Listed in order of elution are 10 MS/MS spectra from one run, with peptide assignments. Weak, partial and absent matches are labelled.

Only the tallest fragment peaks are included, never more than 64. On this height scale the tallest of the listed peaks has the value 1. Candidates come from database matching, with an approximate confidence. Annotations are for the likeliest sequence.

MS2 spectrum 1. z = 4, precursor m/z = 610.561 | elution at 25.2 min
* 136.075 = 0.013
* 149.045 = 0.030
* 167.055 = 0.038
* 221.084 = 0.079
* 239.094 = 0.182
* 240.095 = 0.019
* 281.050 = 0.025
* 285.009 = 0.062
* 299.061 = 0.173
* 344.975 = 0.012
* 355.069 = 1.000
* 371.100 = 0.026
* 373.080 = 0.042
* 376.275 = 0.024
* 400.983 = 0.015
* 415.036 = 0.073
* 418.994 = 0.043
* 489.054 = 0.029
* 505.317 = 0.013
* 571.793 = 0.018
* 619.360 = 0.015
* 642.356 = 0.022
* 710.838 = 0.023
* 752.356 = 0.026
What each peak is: {"y1": 376.275, "y2": 505.317, "y3": 619.360, "b8^2": 571.793, "b10^2": 710.838, "b11-H2O^2": 752.356, "Y immonium": 136.075}
Possible identities:
  (tmt)-AYHLQDQGYDTVEANEK(tmt)	90%
Theoretical neutral mass: 2438.2120 Da

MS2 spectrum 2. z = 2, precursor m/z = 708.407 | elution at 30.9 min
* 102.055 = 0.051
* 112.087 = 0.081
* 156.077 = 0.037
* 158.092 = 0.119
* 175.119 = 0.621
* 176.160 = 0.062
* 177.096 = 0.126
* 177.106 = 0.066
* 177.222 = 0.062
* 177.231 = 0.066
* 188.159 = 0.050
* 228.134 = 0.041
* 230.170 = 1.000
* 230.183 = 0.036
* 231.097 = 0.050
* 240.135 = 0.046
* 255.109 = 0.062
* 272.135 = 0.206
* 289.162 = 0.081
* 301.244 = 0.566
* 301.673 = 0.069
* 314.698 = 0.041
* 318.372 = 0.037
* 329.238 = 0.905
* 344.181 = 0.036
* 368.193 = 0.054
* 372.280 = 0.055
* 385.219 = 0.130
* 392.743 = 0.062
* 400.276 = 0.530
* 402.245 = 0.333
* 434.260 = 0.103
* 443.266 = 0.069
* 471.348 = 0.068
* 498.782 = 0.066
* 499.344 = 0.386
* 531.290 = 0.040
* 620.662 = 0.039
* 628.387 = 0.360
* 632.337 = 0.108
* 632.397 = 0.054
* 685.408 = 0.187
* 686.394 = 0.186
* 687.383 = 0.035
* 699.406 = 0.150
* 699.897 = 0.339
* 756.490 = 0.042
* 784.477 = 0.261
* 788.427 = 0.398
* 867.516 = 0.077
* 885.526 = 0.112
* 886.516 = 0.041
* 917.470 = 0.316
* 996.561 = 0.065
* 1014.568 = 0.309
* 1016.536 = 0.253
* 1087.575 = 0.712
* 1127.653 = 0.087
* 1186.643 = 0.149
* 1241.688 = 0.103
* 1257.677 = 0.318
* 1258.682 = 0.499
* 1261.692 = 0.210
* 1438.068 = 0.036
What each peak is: {"y1": 175.119, "y2": 289.162, "y3": 402.245, "y4": 531.290, "y5": 632.337, "y7": 788.427, "y8": 917.470, "y9": 1016.536, "y10": 1087.575, "b1": 329.238, "b2": 400.276, "b3": 499.344, "b4": 628.387, "b5": 685.408, "b6": 784.477, "b7": 885.526, "b8": 1014.568, "b9": 1127.653, "b10": 1241.688, "y1-NH3": 158.092, "y2-NH3": 272.135, "y3-NH3": 385.219, "b7-H2O": 867.516, "b8-H2O": 996.561, "a1": 301.244, "a2": 372.280, "a3": 471.348, "prec-H2O^2": 699.406, "prec-NH3^2": 699.897, "int(LN)": 228.134, "int(TE)": 231.097, "int(TEL)": 344.181, "E immonium": 102.055, "R-NH3 immonium": 112.087, "tag ion": 230.170}
Possible identities:
  (tmt)-VAVEGVTELNR	99%
Theoretical neutral mass: 1414.7983 Da

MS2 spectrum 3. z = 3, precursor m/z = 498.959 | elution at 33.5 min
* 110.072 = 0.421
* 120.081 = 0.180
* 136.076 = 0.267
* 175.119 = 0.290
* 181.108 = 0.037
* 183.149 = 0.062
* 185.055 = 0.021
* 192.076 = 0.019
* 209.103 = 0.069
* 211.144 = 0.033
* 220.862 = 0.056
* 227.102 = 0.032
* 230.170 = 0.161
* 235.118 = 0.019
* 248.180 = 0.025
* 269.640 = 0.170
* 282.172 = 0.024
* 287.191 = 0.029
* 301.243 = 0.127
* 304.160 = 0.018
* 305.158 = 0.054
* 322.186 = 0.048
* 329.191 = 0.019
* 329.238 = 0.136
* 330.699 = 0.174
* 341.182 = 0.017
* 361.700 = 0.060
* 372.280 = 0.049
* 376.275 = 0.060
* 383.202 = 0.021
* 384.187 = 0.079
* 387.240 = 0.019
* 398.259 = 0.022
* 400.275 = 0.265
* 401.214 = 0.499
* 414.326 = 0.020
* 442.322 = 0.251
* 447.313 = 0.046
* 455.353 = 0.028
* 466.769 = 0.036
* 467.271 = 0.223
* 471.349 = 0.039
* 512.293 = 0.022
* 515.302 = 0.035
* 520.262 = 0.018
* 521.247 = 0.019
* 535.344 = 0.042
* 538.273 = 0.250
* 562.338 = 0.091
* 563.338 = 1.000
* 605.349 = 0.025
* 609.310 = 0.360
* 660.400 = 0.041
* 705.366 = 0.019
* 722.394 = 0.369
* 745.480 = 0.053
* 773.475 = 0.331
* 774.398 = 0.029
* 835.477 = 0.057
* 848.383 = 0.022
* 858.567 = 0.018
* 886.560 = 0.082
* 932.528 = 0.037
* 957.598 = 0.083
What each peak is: {"y1": 175.119, "y2": 304.160, "y3": 401.214, "y4": 538.273, "y4^2": 269.640, "y5": 609.310, "y5^2": 305.158, "y6": 722.394, "y6^2": 361.700, "y7": 835.477, "y8": 932.528, "y8^2": 466.769, "b1": 287.191, "b2": 400.275, "b3": 563.338, "b5": 773.475, "b6": 886.560, "b7": 957.598, "y3-H2O": 383.202, "y3-NH3": 384.187, "y4-H2O": 520.262, "y4-NH3": 521.247, "y6-NH3": 705.366, "a2": 372.280, "a3": 535.344, "a5": 745.480, "a6": 858.567, "int(AH-CO)": 181.108, "int(PI-CO)": 183.149, "int(AH)": 209.103, "int(PI)": 211.144, "int(PE)": 227.102, "int(HP)": 235.118, "int(LAH)": 322.186, "H immonium": 110.072, "Y immonium": 136.076, "tag ion": 230.170}
Possible identities:
  (tmt)-GIYPILAHPER	99%
Theoretical neutral mass: 1493.8557 Da

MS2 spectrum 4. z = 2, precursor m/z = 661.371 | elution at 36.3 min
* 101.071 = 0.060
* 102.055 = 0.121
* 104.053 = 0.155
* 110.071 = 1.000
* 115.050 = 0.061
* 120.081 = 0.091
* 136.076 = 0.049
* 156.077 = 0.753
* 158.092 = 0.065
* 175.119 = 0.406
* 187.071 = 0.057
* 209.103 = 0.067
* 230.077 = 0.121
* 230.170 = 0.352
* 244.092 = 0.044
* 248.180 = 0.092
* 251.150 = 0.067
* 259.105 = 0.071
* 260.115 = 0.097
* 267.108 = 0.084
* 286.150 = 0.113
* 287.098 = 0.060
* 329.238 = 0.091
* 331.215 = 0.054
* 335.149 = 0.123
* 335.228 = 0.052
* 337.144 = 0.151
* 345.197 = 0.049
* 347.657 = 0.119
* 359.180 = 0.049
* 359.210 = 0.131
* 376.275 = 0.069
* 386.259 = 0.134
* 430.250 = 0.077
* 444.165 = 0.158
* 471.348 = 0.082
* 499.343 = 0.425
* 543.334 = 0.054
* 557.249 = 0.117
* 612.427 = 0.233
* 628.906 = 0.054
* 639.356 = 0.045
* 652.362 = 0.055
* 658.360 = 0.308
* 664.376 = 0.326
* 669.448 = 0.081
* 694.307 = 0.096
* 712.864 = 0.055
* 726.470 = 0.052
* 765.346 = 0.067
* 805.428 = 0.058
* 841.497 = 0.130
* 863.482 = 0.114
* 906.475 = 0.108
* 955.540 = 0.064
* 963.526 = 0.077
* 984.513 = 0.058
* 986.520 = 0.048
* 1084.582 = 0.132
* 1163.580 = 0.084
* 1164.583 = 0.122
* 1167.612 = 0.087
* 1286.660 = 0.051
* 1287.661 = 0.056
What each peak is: {"y1": 175.119, "y5": 664.376, "y8": 963.526, "b1": 359.210, "b2": 430.250, "b3": 543.334, "b4": 658.360, "b5": 805.428, "b6": 906.475, "y1-NH3": 158.092, "y2-NH3": 286.150, "a1": 331.215, "prec-H2O^2": 652.362, "Q immonium": 101.071, "E immonium": 102.055, "F immonium": 120.081, "tag ion": 230.170}
Possible identities:
  (tmt)-EALDFTIQR	99%
Theoretical neutral mass: 1320.7241 Da

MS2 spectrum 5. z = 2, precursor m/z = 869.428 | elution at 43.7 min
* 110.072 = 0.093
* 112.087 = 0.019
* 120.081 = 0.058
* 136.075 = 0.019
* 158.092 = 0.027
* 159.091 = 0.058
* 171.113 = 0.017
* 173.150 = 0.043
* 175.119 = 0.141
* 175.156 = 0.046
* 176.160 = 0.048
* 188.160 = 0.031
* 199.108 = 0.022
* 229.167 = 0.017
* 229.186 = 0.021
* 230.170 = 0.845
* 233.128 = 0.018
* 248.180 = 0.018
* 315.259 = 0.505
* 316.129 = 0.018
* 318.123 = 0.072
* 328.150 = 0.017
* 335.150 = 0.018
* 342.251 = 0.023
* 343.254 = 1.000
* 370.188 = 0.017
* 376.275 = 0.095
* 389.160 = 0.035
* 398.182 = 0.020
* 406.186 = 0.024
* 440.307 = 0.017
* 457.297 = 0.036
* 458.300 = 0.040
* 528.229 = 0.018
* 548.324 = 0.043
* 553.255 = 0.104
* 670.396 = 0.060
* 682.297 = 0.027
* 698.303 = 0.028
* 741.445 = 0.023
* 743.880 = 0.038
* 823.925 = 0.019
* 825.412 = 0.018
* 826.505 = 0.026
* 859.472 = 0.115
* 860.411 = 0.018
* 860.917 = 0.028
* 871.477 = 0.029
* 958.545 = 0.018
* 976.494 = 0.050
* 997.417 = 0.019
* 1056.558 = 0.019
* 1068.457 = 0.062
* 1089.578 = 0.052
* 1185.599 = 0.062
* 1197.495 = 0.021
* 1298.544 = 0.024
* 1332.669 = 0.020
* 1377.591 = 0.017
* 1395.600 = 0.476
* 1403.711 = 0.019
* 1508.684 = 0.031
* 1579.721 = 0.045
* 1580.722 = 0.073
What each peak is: {"y1": 175.119, "y2": 335.150, "y3": 406.186, "y4": 553.255, "y5": 682.297, "y7": 997.417, "y8": 1068.457, "y9": 1197.495, "y10": 1298.544, "y11": 1395.600, "y11^2": 698.303, "b1": 343.254, "b2": 440.307, "b4": 670.396, "b7": 1056.558, "b8": 1185.599, "b9": 1332.669, "b10": 1403.711, "y1-NH3": 158.092, "y2-NH3": 318.123, "y3-NH3": 389.160, "y11-H2O": 1377.591, "a1": 315.259, "prec-NH3^2": 860.917, "int(PT-CO)": 171.113, "int(PT)": 199.108, "int(EW)": 316.129, "int(PTE)": 328.150, "int(PTEAE)": 528.229, "R-NH3 immonium": 112.087, "F immonium": 120.081, "W immonium": 159.091, "tag ion": 230.170}
Possible identities:
  (tmt)-LPTEAEWEFAC(cam)R	99%
Theoretical neutral mass: 1736.8395 Da

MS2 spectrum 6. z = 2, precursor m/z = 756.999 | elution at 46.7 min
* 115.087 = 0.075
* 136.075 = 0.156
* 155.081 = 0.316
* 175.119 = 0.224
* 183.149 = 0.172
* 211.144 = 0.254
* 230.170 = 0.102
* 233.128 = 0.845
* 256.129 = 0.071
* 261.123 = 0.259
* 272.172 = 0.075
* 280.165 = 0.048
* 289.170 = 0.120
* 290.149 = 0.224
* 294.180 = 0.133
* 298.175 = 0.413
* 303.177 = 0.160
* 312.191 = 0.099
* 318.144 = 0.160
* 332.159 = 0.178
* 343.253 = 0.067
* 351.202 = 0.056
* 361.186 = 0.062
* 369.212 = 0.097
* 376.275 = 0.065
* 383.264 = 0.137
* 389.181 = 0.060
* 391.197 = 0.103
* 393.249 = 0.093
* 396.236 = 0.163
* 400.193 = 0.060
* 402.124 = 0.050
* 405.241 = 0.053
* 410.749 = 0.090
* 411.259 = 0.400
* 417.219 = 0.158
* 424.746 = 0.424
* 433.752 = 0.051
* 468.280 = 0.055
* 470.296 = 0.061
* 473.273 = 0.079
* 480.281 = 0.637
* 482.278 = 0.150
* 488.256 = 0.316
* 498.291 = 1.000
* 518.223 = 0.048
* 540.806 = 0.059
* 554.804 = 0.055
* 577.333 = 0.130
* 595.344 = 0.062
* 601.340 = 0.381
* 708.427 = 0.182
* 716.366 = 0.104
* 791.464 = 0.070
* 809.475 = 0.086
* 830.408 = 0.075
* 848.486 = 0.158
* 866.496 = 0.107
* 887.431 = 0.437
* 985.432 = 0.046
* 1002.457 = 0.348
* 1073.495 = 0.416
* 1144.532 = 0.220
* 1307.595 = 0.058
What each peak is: {"y1": 376.275, "b1": 343.253, "tag ion": 230.170}
Possible identities:
  (tmt)-ILQLQAGLAK(tmt)	60%

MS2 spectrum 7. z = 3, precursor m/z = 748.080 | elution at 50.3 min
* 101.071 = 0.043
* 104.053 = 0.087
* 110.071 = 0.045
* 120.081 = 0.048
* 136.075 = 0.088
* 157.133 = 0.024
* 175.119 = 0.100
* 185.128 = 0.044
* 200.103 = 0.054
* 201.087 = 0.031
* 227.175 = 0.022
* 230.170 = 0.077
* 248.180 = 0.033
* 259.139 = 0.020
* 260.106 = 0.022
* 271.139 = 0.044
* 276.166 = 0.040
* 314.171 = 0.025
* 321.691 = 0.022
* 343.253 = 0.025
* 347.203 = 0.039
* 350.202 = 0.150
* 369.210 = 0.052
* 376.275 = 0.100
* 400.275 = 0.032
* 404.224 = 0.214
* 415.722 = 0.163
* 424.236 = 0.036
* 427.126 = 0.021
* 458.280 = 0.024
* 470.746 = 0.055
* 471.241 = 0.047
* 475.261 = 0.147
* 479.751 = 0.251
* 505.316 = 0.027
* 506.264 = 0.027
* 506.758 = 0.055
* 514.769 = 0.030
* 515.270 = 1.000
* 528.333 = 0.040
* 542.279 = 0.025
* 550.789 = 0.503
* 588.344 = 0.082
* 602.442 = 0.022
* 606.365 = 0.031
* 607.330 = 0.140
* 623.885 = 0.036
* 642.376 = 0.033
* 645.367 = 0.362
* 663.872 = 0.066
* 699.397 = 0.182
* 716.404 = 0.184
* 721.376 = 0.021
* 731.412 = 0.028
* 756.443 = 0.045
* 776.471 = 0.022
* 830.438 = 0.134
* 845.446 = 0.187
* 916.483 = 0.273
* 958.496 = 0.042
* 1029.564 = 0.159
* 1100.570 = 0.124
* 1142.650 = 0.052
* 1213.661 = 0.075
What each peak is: {"y1": 175.119, "y2": 276.166, "y3": 347.203, "y4": 404.224, "y5": 475.261, "y6": 588.344, "y7": 645.367, "y8": 716.404, "y9": 845.446, "y10": 916.483, "y11": 1029.564, "y12": 1142.650, "b2": 400.275, "b3": 528.333, "b4": 642.376, "b5": 699.397, "b6": 830.438, "b7": 958.496, "b9": 1100.570, "b10": 1213.661, "y2-NH3": 259.139, "int(AL-CO)": 157.133, "int(AL)": 185.128, "int(QA)": 200.103, "int(AE)": 201.087, "int(LL)": 227.175, "int(MQ)": 260.106, "int(QAA)": 271.139, "int(LAE)": 314.171, "Q immonium": 101.071, "M immonium": 104.053, "tag ion": 230.170}
Possible identities:
  (tmt)-AVQNGMQAALLAEAGIAGATR	99%
Theoretical neutral mass: 2241.2102 Da

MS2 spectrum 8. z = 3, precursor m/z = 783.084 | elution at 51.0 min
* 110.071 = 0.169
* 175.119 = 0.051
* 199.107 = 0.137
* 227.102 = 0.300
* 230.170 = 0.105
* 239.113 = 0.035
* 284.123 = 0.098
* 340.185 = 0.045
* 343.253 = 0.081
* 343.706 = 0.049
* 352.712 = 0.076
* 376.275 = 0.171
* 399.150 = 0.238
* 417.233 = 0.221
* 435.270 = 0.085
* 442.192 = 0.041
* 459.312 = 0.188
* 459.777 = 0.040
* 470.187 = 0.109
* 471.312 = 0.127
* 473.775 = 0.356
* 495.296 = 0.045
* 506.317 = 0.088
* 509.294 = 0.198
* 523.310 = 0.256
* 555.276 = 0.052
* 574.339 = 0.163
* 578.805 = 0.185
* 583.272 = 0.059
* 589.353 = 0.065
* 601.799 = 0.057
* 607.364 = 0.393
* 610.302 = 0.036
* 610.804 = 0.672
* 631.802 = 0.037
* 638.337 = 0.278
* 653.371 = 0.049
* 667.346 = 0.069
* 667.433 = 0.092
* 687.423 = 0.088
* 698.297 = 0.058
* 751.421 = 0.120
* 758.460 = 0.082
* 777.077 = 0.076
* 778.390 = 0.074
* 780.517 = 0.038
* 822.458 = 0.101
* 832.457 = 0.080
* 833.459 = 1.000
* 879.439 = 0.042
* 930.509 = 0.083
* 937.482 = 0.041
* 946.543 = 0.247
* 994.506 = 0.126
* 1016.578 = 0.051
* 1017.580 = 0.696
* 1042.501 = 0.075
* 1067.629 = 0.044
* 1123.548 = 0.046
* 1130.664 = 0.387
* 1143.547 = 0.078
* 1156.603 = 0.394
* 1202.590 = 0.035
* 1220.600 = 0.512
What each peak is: {"y1": 175.119, "y3": 435.270, "y6": 778.390, "y7": 879.439, "y8": 1042.501, "y9": 1143.547, "b3": 471.312, "b5": 667.433, "b6": 780.517, "b9": 1067.629, "b11^2": 653.371, "y10-H2O^2": 631.802, "prec-H2O^3": 777.077, "H immonium": 110.071, "tag ion": 230.170}
Possible identities:
  (tmt)-AGIPVIEGTHTYTPMDIFR	90%
Theoretical neutral mass: 2346.2245 Da

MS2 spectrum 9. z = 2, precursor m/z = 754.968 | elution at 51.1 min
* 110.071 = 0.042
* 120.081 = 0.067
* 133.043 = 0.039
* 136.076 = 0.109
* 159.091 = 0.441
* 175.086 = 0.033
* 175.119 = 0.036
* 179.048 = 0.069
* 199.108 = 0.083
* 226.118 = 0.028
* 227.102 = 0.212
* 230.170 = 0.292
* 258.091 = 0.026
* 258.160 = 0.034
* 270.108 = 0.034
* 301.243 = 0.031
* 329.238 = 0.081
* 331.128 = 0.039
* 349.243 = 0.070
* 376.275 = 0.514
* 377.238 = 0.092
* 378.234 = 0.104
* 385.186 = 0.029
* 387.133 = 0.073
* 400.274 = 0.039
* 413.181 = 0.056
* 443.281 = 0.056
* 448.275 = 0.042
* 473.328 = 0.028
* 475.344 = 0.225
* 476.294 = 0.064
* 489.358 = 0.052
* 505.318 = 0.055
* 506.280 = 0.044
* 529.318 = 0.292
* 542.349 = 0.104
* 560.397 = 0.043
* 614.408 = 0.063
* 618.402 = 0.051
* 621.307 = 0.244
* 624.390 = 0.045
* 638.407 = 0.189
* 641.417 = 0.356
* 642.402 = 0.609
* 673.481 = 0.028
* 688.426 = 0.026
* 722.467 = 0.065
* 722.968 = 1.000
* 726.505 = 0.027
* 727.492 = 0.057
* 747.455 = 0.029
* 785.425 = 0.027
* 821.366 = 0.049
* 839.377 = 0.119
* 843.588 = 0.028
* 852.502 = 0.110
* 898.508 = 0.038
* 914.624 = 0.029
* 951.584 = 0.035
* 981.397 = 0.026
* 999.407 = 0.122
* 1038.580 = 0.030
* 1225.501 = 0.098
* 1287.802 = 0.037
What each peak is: {"y1": 376.275, "y2": 489.358, "y3": 560.397, "y4": 673.481, "y6": 843.588, "y7": 914.624, "b1": 377.238, "b2": 448.275, "a1": 349.243, "prec-CH4SO^2": 722.968, "F immonium": 120.081, "tag ion": 230.170}
Possible identities:
  (tmt)-FAM(ox)AGLLALK(tmt)	90%
Theoretical neutral mass: 1507.9202 Da

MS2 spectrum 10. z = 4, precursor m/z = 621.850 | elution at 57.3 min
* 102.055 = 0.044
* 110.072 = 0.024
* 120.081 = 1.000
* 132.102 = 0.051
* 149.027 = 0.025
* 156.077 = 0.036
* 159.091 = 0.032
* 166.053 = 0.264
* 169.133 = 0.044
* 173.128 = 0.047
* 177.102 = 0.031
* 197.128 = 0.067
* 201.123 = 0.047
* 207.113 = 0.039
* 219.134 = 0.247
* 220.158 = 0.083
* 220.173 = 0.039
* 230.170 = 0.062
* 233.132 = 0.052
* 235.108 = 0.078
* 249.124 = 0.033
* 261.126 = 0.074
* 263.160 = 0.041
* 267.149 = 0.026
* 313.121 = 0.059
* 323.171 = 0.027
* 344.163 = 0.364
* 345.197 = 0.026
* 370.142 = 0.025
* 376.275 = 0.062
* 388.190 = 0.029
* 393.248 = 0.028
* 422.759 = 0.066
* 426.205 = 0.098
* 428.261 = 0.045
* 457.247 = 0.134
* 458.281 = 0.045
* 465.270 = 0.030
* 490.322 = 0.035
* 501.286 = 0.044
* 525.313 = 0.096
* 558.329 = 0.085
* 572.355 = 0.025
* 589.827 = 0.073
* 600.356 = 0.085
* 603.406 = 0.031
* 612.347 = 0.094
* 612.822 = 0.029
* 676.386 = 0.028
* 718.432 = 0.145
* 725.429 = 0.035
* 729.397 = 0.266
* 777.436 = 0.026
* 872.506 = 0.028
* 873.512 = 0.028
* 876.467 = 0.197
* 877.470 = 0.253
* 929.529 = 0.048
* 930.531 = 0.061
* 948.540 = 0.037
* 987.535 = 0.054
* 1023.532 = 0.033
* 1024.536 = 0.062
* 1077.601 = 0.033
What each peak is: {"y4": 428.261, "y5": 525.313, "y5^2": 263.160, "y6": 612.347, "y7": 725.429, "b2": 490.322, "b3": 603.406, "b4": 718.432, "b7": 987.535, "E immonium": 102.055, "F immonium": 120.081, "tag ion": 230.170}
Possible identities:
  (tmt)-FLIDPDGVIQGFEVLSPPVGR	90%
Theoretical neutral mass: 2483.3627 Da

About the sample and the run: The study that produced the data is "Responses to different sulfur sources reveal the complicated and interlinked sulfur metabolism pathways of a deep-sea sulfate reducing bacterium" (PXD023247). This sample is of Oceanidesulfovibrio marinus origin. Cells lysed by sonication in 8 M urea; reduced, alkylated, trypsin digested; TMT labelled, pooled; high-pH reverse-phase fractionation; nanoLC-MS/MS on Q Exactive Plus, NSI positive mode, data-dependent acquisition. Proteins were proteolysed with trypsin. Acquisition details: instrument Q Exactive Plus, fragmentation HCD.